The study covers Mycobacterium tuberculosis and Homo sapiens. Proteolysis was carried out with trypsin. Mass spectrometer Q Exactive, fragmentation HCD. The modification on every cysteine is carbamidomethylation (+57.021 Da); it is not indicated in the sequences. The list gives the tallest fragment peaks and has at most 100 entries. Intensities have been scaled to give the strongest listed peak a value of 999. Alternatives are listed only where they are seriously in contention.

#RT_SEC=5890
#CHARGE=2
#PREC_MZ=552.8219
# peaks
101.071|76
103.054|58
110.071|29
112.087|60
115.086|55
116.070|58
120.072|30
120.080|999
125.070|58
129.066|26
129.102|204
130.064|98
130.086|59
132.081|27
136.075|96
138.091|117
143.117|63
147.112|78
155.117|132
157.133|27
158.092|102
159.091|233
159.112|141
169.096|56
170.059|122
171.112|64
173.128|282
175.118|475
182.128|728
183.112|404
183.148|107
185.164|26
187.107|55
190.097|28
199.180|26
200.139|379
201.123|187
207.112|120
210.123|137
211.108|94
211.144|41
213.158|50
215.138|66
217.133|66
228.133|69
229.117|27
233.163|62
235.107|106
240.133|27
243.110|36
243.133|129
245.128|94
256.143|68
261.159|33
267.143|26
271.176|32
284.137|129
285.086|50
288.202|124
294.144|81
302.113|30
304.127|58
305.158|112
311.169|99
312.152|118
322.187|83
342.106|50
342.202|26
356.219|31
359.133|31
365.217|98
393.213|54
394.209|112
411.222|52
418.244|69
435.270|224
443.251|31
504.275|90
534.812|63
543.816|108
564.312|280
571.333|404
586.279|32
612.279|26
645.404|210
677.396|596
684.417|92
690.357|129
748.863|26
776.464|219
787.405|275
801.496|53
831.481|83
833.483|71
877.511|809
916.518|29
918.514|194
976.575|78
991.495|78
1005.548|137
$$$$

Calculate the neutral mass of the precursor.
Evaluating 2 × (m/z − 1.00728) gives 1103.629 Da.

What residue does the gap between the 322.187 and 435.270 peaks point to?
Taking the difference yields 113.083, in agreement with leucine or isoleucine (L/I), residue mass 113.084.

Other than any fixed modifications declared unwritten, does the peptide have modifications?
No, none to report.

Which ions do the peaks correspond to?
a1+: 101.071
R-NH3 immonium: 112.087
F immonium: 120.080
y1-NH3+: 158.092
internal VT-CO: 173.128
y1+: 175.118
internal VT-H2O: 183.112
internal VL-CO: 185.164
a2+: 200.139
internal VT: 201.123
b2-H2O+: 210.123
b2-NH3+: 211.108
internal VL: 213.158
internal LE-CO: 215.138
b2+: 228.133
internal LF-CO: 233.163
internal LE: 243.133
internal LF: 261.159
y2-NH3+: 305.158
b3-H2O+: 311.169
b3-NH3+: 312.152
y2+: 322.187
internal VLE: 342.202
internal LEL: 356.219
b4-NH3+: 411.222
y3-NH3+: 418.244
y3+: 435.270
internal TVLE: 443.251
precursor-H2O++: 543.816
y4+: 564.312
y5+: 677.396
y6+: 776.464
y7+: 877.511
y8+: 976.575

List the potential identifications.
QVTVLELFR
Est. probability: 99%
Could also be: none found
Likely also present: VSSFLPWIR, 2+, precursor 552.81. Ions: b2+ 187.107, y2+ 288.202, y4+ 571.333, y5+ 684.417, y6+ 831.481, y7+ 918.514, y8+ 1005.548